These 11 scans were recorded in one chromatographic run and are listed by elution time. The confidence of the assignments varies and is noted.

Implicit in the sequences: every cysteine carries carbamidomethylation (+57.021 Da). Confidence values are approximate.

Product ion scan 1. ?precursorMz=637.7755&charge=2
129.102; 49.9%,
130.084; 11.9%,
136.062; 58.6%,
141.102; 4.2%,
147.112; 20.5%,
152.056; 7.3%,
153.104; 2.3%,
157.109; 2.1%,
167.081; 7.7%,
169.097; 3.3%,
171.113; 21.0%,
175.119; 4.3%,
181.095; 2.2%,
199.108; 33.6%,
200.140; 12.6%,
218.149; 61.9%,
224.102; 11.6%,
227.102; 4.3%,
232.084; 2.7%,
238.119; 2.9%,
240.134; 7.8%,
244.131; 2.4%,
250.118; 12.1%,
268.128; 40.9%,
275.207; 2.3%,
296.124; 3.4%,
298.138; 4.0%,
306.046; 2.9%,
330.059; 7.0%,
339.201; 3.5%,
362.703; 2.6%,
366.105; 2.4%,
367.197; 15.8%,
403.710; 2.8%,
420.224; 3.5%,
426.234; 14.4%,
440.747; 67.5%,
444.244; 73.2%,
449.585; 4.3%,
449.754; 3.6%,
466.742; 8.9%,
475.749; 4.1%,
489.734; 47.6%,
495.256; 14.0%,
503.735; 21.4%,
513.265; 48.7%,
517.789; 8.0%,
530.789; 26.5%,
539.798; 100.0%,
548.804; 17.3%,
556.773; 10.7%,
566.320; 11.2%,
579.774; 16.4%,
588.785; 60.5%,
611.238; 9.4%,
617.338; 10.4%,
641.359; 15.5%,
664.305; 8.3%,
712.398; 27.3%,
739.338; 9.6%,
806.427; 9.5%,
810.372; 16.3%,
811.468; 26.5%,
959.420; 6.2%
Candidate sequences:
* TPS(ph)VAKS(ph)PEAK (high)
Marked peaks:
- y1, 147.112
- y2, 218.149
- y4, 444.244
- y5, 611.238
- y6, 739.338
- y7, 810.372
- b2, 199.108
- b3, 366.105
- b6, 664.305
- y1-H2O, 129.102
- y1-NH3, 130.084
- y2-H2O, 200.140
- y4-H2O, 426.234
- y5-H3PO4, 513.265
- y6-H3PO4, 641.359
- y7-H3PO4, 712.398
- y8-H3PO4, 811.468
- y9-H3PO4²⁺, 489.734
- b2-H2O, 181.095
- b3-H3PO4, 268.128
- b4-H3PO4, 367.197
- b9-H3PO4, 959.420
- a2, 171.113
- parent-H3PO4²⁺, 588.785
- internal PE, 227.102
- internal PEA, 298.138

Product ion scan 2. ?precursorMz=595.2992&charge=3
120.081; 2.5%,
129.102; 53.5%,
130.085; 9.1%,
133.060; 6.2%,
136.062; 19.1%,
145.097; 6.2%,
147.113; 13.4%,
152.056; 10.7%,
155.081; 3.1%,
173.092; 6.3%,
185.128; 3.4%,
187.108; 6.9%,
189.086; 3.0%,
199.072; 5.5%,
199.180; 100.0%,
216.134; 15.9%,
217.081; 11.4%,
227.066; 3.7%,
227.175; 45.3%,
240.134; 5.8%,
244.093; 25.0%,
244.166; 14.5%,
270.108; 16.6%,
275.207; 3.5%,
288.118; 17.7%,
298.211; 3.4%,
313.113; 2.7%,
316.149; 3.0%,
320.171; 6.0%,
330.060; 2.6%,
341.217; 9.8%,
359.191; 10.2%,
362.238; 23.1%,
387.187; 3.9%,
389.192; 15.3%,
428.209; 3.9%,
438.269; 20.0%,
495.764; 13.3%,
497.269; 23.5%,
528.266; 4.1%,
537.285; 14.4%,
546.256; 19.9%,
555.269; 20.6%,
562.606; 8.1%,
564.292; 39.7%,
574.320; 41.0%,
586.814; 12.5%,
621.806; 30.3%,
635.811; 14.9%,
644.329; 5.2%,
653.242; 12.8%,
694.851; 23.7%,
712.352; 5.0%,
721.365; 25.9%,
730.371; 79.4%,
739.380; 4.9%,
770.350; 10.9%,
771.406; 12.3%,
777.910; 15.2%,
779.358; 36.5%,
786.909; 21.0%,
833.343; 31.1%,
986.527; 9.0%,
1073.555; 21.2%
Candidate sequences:
* ILATDVSSKNT(ph)PDSKK (high)
Marked peaks:
- y1, 147.113
- y2, 275.207
- y3, 362.238
- y5, 574.320
- y14²⁺, 779.358
- b2, 227.175
- b3, 298.211
- y1-H2O, 129.102
- y1-NH3, 130.085
- y9-H3PO4, 986.527
- y10-H3PO4, 1073.555
- y10-H3PO4²⁺, 537.285
- y11-H3PO4²⁺, 586.814
- y12-H3PO4²⁺, 644.329
- y13-H3PO4²⁺, 694.851
- y14-H3PO4²⁺, 730.371
- y14-H2O²⁺, 770.350
- y15-H3PO4²⁺, 786.909
- a2, 199.180
- internal AT-CO, 145.097
- internal AT-H2O, 155.081
- internal AT, 173.092
- internal LA, 185.128
- internal VS, 187.108
- internal TD-CO, 189.086
- internal TD-H2O, 199.072
- internal SK, 216.134
- internal TD, 217.081
- internal ATD-H2O, 270.108
- internal ATD, 288.118
- internal TDV, 316.149
- internal ATDV, 387.187
- internal PDSK, 428.209

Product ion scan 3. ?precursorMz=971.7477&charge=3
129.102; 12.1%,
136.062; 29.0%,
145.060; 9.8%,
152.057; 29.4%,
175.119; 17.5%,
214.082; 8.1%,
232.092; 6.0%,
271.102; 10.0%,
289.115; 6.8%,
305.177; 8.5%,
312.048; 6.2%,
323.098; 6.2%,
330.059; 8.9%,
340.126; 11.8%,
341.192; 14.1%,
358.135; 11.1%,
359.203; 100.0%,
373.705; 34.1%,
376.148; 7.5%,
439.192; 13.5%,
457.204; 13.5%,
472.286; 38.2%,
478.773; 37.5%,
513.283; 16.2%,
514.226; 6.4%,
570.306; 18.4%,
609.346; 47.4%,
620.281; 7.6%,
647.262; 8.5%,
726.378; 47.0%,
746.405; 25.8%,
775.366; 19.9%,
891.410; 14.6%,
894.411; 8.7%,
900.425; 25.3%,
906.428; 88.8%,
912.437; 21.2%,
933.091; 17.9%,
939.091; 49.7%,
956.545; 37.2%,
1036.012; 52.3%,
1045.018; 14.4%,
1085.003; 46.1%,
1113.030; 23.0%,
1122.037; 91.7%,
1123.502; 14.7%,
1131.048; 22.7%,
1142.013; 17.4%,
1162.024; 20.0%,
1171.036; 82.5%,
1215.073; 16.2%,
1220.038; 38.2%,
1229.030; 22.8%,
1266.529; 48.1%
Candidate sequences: no reliable match

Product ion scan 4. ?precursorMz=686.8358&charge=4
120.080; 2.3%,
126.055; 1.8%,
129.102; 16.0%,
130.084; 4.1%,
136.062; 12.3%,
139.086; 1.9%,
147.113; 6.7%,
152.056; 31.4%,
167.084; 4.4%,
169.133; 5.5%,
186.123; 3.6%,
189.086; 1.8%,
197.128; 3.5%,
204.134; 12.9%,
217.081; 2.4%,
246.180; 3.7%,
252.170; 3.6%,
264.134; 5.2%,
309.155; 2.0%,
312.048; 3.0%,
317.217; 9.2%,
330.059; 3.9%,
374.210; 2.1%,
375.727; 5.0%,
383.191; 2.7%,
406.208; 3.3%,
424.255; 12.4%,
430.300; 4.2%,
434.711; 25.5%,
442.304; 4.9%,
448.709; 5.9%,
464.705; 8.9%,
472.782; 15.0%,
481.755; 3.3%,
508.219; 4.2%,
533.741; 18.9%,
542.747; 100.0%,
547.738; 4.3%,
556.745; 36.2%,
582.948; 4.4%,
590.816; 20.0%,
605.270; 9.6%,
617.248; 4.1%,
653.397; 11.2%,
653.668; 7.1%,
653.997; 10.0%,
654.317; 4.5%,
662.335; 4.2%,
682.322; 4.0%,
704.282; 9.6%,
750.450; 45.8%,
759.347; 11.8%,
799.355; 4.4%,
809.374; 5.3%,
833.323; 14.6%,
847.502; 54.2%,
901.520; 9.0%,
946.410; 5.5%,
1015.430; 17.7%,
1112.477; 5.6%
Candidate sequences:
* KPVGEVHSQFSTGHANS(ph)PCTIIIGK (moderate)
* KPVGEVHSQFS(ph)TGHANSPCTIIIGK (very low)
The peaks do not settle the modification site.
Marked peaks under the best match:
- y1, 147.113
- y2, 204.134
- y3, 317.217
- y4, 430.300
- y8, 901.520
- b7²⁺, 374.210
- b9²⁺, 481.755
- y1-H2O, 129.102
- y1-NH3, 130.084
- y2-H2O, 186.123
- y15-H2O²⁺, 809.374
- parent-H3PO4⁴⁺, 662.335
- F immonium, 120.080

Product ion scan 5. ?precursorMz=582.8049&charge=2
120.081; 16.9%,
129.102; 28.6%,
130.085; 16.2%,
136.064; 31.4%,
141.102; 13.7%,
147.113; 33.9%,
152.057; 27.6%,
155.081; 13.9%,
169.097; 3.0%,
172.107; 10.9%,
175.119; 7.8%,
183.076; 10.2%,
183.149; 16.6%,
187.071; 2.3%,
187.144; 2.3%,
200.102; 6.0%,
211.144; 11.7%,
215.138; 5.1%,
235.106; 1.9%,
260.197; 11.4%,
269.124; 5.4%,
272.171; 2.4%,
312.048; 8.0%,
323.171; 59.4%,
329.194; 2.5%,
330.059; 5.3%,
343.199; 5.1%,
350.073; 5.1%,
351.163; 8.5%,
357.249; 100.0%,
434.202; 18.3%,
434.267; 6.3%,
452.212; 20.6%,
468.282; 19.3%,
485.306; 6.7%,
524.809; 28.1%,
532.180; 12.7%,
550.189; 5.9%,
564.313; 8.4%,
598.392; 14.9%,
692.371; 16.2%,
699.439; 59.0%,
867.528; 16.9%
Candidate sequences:
* QAS(ph)VTLQPLK (very high)
Marked peaks:
- y1, 147.113
- y2, 260.197
- y3, 357.249
- y4, 485.306
- y5, 598.392
- y6, 699.439
- b2, 200.102
- y1-H2O, 129.102
- y1-NH3, 130.085
- y4-NH3, 468.282
- y8-H3PO4, 867.528
- y8-H3PO4²⁺, 434.267
- b2-NH3, 183.076
- b3-H3PO4, 269.124
- b3-NH3, 350.073
- b5-NH3, 550.189
- a2, 172.107
- internal PL-CO, 183.149
- internal TL-CO, 187.144
- internal PL, 211.144
- internal TL, 215.138
- internal TLQ, 343.199

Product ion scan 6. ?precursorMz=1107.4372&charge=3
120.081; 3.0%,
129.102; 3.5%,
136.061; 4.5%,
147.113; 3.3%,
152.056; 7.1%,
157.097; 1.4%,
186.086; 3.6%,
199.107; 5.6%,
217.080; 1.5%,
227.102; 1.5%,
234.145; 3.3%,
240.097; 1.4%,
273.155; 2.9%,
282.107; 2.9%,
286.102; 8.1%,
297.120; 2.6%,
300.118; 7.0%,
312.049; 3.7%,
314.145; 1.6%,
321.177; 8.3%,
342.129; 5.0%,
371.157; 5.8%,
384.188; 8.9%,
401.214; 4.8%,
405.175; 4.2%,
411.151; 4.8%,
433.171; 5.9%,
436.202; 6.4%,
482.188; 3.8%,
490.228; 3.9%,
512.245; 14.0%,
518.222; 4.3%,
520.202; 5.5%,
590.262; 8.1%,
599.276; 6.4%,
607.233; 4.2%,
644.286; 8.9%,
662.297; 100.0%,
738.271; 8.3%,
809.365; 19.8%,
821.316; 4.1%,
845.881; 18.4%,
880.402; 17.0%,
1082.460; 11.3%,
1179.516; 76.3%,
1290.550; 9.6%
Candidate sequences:
* TDS(ph)FSSMTSDSDTTSPTGQQPSDAFPEDSSK (very low)
* TDSFSSMTSDSDTTS(ph)PTGQQPSDAFPEDSSK (very low)
* TDSFSSMTS(ph)DSDTTSPTGQQPSDAFPEDSSK (very low)
* TDSFSSMTSDS(ph)DTTSPTGQQPSDAFPEDSSK (very low)
The peaks do not settle the modification site.
Marked peaks under the best match:
- y1, 147.113
- y2, 234.145
- y3, 321.177
- y4, 436.202
- y6, 662.297
- y7, 809.365
- y8, 880.402
- y10, 1082.460
- y11, 1179.516
- y11²⁺, 590.262
- y16²⁺, 845.881
- b2, 217.080
- y1-H2O, 129.102
- y6-H2O, 644.286
- y12-NH3, 1290.550
- b3-H3PO4, 286.102
- b4-H3PO4, 433.171
- b5-H3PO4, 520.202
- b6-H3PO4, 607.233
- b7-H3PO4, 738.271
- internal GQ, 186.086
- internal PT, 199.107
- internal PE, 227.102
- internal PSD-H2O, 282.107
- internal PSD, 300.118
- internal GQQ, 314.145
- internal PED, 342.129
- internal PSDA, 371.157
- internal PTGQ, 384.188
- internal PTGQQ, 512.245
- internal PSDAF, 518.222
- F immonium, 120.081

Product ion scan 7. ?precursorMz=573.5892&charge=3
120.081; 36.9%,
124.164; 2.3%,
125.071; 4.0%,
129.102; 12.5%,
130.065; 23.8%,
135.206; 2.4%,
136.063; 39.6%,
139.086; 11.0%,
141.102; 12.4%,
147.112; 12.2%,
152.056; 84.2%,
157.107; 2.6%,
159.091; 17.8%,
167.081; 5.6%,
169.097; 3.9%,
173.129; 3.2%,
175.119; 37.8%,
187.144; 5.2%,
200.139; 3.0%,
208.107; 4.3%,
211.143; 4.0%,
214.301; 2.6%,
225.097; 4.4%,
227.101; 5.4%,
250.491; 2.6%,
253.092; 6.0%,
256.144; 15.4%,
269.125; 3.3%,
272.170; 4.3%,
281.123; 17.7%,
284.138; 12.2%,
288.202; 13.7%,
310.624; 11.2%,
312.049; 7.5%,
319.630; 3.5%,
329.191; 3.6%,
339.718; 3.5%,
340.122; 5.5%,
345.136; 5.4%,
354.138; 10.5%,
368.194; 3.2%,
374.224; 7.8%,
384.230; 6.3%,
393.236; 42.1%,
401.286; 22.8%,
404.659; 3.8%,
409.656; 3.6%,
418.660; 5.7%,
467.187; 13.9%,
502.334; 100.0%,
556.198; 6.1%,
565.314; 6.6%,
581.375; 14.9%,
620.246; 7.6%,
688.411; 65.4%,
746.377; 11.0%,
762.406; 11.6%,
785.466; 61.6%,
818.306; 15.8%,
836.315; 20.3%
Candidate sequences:
* S(ph)PNSHDSEPWTLLR (very high)
Marked peaks:
- y1, 175.119
- y2, 288.202
- y3, 401.286
- y4, 502.334
- y5, 688.411
- y6, 785.466
- y6²⁺, 393.236
- y1-H2O, 157.107
- y6-H2O²⁺, 384.230
- b2-H3PO4, 167.081
- b3-H3PO4, 281.123
- b6-H3PO4, 620.246
- b6-H3PO4²⁺, 310.624
- b7-H3PO4²⁺, 354.138
- b8-H3PO4, 836.315
- b8-H3PO4²⁺, 418.660
- b9-H3PO4²⁺, 467.187
- internal SH, 225.097
- internal EP, 227.101
- internal HD, 253.092
- internal PW-CO, 256.144
- internal PW, 284.138
- internal SHD, 340.122
- W immonium, 159.091

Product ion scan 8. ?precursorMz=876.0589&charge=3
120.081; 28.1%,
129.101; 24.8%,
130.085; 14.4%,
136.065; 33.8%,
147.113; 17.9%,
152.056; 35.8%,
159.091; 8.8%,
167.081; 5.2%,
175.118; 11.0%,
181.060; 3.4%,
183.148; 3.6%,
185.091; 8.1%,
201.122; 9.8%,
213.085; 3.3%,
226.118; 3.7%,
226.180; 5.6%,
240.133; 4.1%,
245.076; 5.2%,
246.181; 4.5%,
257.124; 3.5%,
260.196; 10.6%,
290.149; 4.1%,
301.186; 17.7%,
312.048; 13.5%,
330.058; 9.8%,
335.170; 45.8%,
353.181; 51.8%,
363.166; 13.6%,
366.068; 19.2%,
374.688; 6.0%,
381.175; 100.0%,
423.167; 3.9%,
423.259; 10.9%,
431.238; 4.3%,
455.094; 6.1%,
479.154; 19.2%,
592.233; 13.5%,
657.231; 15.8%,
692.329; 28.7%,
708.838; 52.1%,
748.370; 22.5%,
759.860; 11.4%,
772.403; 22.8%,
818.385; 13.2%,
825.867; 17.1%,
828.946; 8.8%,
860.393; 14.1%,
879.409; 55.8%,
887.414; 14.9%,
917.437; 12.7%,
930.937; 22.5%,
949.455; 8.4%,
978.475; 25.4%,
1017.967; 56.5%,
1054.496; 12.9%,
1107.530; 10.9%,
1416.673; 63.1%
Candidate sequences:
* (pyro)-QSS(ph)LLSSSGAQTPGAHHFMSEYLK (moderate)
* (pyro)-QS(ph)SLLSSSGAQTPGAHHFMSEYLK (very low)
The peaks do not settle the modification site.
Marked peaks under the best match:
- y1, 147.113
- y2, 260.196
- y3, 423.259
- y7, 917.437
- y8, 1054.496
- y12, 1416.673
- y12²⁺, 708.838
- y16²⁺, 887.414
- y17²⁺, 930.937
- y19²⁺, 1017.967
- b3, 366.068
- b4, 479.154
- b5, 592.233
- y1-H2O, 129.101
- y1-NH3, 130.085
- b2-H2O, 181.060
- b4-H3PO4, 381.175
- internal LS, 201.122
- internal PGA, 226.118
- internal GAQ, 257.124
- F immonium, 120.081

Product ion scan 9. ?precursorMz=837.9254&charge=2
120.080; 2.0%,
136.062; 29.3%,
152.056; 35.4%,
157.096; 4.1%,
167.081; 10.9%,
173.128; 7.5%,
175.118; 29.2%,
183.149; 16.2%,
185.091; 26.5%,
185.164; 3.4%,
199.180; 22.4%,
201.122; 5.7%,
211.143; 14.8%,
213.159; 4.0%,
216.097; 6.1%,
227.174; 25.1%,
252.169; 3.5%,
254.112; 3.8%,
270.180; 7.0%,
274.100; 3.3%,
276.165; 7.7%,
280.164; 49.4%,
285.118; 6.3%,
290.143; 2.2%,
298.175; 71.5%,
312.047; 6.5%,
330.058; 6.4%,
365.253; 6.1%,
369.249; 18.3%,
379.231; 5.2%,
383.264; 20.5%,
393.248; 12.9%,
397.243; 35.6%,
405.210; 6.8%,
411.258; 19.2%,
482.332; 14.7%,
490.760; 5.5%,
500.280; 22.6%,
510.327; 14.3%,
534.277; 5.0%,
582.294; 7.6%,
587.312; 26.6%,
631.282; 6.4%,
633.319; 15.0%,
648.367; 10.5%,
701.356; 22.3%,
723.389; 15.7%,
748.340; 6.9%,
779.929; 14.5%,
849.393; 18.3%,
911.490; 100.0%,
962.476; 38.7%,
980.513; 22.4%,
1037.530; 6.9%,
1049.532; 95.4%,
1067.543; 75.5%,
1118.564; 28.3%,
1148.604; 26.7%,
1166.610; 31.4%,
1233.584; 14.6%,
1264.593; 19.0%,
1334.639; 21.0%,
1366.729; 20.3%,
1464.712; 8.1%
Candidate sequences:
* IPSIVSS(ph)PLNSPLDR (very high)
Marked peaks:
- y1, 175.118
- y2, 290.143
- y4, 500.280
- y5, 587.312
- y6, 701.356
- y8, 911.490
- y11, 1264.593
- y13, 1464.712
- b2, 211.143
- b3, 298.175
- b4, 411.258
- b5, 510.327
- y9-H3PO4, 980.513
- y9-H3PO4²⁺, 490.760
- y10-H3PO4, 1067.543
- y10-H3PO4²⁺, 534.277
- y11-H3PO4, 1166.610
- y13-H3PO4, 1366.729
- b3-H2O, 280.164
- b4-H2O, 393.248
- a2, 183.149
- a3, 270.180
- a4, 383.264
- a5, 482.332
- internal PS-CO, 157.096
- internal PS-H2O, 167.081
- internal SI-CO, 173.128
- internal PS, 185.091
- internal IV-CO, 185.164
- internal SI, 201.122
- internal IV, 213.159
- internal PSIV, 397.243

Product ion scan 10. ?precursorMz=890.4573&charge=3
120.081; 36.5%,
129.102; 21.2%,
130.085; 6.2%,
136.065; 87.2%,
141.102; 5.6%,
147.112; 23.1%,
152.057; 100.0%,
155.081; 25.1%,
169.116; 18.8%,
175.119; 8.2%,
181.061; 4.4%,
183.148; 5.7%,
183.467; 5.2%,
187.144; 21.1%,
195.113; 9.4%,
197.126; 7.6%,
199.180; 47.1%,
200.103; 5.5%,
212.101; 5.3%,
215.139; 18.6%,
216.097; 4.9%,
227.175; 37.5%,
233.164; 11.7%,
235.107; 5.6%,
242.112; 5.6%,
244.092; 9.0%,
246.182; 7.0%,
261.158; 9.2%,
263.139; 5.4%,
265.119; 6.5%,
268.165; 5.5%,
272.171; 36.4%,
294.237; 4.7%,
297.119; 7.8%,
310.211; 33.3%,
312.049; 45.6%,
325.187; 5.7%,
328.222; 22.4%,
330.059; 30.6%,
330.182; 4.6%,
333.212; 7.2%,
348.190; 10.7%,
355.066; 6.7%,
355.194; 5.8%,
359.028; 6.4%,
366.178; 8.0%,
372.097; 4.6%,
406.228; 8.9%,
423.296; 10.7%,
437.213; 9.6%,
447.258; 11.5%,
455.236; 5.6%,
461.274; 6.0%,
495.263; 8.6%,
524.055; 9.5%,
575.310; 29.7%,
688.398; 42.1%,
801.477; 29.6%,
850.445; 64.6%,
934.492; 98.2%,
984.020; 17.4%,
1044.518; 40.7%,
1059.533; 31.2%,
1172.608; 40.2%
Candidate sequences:
* IITITGTQDQIQNAQY(ph)LLQNSVK (high)
Marked peaks:
- y1, 147.112
- y2, 246.182
- y3, 333.212
- y4, 447.258
- y5, 575.310
- y6, 688.398
- y7, 801.477
- y8, 1044.518
- b2, 227.175
- b3, 328.222
- y1-H2O, 129.102
- y1-NH3, 130.085
- b3-H2O, 310.211
- b4-H2O, 423.296
- a2, 199.180

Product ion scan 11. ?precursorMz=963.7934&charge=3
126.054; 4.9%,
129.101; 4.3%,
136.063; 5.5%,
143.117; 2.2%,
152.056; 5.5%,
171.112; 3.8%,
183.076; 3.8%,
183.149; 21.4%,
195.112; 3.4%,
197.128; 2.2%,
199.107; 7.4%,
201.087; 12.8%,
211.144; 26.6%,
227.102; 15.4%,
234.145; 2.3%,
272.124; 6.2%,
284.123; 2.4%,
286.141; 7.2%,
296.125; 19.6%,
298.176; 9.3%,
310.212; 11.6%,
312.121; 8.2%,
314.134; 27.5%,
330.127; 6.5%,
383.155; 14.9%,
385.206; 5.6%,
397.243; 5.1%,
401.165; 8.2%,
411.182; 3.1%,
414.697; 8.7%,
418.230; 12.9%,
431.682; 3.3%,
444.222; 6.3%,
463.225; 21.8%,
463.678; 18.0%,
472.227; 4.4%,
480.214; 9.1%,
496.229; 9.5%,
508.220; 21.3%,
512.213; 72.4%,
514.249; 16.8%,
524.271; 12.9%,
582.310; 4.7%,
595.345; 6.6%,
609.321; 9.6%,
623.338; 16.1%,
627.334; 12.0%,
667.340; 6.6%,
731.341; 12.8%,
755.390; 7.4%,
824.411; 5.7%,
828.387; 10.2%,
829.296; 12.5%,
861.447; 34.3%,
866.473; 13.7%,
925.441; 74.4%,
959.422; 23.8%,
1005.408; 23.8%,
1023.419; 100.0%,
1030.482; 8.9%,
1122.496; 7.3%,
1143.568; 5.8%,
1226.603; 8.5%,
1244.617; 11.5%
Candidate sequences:
* EAEALLQSMGLTPESPIVPPPM(ox)S(ph)PSSK (very high)
Marked peaks:
- y2, 234.145
- y4, 418.230
- y9, 1023.419
- y9²⁺, 512.213
- y10, 1122.496
- b2, 201.087
- b3, 330.127
- b4, 401.165
- b5, 514.249
- b6, 627.334
- b7, 755.390
- b10, 1030.482
- b11, 1143.568
- b12, 1244.617
- y1-H2O, 129.101
- y7-H3PO4, 731.341
- y8-H3PO4, 828.387
- y8-H3PO4²⁺, 414.697
- y9-H3PO4, 925.441
- y9-CH4SO, 959.422
- y9-H2O, 1005.408
- y9-H3PO4²⁺, 463.225
- y9-CH4SO²⁺, 480.214
- b2-H2O, 183.076
- b3-H2O, 312.121
- b4-H2O, 383.155
- b6-H2O, 609.321
- b8-H2O, 824.411
- b12-H2O, 1226.603
- internal GL-CO, 143.117
- internal GL, 171.112
- internal PI-CO, 183.149
- internal PP, 195.112
- internal VP, 197.128
- internal TP, 199.107
- internal PI, 211.144
- internal PE, 227.102
- internal AEA, 272.124
- internal PES-H2O, 296.125
- internal SPI, 298.176
- internal PIV, 310.212
- internal PES, 314.134
- internal AEAL, 385.206
- internal SPIV, 397.243
- internal PESPI, 524.271
- internal PESPIV, 623.338

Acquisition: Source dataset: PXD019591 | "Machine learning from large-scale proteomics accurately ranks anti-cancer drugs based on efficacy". The sample is from Homo sapiens. Sample conditions: material: cancer cell line. The digest was prepared with trypsin. These spectra were measured on Q Exactive Plus.